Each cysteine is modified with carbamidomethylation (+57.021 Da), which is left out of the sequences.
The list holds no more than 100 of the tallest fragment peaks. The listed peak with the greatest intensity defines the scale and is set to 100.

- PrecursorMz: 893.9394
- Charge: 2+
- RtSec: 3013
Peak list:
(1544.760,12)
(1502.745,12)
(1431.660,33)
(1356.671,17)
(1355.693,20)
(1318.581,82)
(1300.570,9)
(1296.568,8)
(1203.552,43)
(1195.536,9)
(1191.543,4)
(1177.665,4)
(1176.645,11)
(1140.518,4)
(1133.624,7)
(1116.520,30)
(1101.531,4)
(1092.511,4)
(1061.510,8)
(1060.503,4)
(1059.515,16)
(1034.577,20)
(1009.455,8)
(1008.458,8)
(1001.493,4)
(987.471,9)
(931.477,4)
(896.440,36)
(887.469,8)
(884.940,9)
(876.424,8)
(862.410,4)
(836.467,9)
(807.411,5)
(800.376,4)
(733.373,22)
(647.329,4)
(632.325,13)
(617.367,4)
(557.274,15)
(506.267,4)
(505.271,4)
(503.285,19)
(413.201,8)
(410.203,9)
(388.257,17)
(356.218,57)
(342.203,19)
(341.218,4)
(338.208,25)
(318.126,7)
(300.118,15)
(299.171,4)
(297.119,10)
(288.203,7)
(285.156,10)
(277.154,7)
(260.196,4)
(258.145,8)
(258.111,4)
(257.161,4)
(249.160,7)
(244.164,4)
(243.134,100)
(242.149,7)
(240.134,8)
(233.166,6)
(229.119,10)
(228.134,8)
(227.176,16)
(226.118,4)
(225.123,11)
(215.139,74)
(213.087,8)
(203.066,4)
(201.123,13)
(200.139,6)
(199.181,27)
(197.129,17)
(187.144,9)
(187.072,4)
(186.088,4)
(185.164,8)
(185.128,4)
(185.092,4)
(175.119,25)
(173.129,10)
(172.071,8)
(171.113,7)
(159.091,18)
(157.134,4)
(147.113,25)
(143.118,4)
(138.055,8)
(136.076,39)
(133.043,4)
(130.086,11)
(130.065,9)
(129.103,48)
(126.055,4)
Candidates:
- EILIDSGYYTEDQIK - 0.99
Formula: C80H123N17O29
Theoretical neutral mass: 1785.8673 Da
Bonds covered: 12 of 14
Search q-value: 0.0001
Measured neutral mass: 1785.864 Da
Order not shown by the fragments: E1-I2, G7-Y8
Assignments: 129.10 (y(1)-H2O), 130.09 (y(1)-NH3), 136.08 (Imm-Y), 147.11 (y(1)), 199.18 (internal-IL-CO), 201.12 (internal-ID-CO), 203.07 (internal-DS), 215.14 (a(2)), 225.12 (b(2)-H2O), 227.18 (internal-IL), 229.12 (internal-ID), 242.15 (internal-QI), 243.13 (b(2)), 260.20 (y(2)), 338.21 (b(3)-H2O), 342.20 (internal-LID), 356.22 (b(3)), 388.26 (y(3)), 503.29 (y(4)), 632.33 (y(5)), 733.37 (y(6)), 884.94 (parent-H2O(2+)), 896.44 (y(7)), 1116.52 (y(9)), 1203.55 (y(10)), 1300.57 (y(11)-H2O), 1318.58 (y(11)), 1431.66 (y(12)), 1544.76 (y(13))

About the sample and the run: Proteolytic enzyme: trypsin.